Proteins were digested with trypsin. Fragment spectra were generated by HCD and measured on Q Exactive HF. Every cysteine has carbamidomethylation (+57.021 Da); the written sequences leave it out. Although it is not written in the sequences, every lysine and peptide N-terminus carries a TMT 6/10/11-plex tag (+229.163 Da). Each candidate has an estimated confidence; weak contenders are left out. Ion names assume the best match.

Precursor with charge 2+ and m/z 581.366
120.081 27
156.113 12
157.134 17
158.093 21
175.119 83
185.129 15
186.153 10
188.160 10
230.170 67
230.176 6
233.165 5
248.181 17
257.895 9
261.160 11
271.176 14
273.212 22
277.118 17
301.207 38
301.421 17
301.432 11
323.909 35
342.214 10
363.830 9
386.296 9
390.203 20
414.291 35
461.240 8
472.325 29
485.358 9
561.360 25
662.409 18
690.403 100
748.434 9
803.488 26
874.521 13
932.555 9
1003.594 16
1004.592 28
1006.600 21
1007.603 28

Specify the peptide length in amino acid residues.
The peptide has 8 residues.

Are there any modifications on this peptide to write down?
The answer is no.

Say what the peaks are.
175.119,y1+ +R
472.325,y4+ +IAL
748.434,y6+ +FE
301.207,b1+ +A
414.291,b2+ +L
561.360,b3+ +F
690.403,b4+ +E
803.488,b5+ +I
874.521,b6+ +A
158.093,y1-NH3+
271.176,y2-NH3+
342.214,y3-NH3+
273.212,a1+
386.296,a2+
662.409,a4+
157.134,internal IA-CO
185.129,internal IA
233.165,internal LF-CO
261.160,internal LF
277.118,internal FE
390.203,internal LFE
461.240,internal FEIA
120.081,imm. F
230.170,cleaved tag

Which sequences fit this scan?
ALFEIALR
Probability: 0.99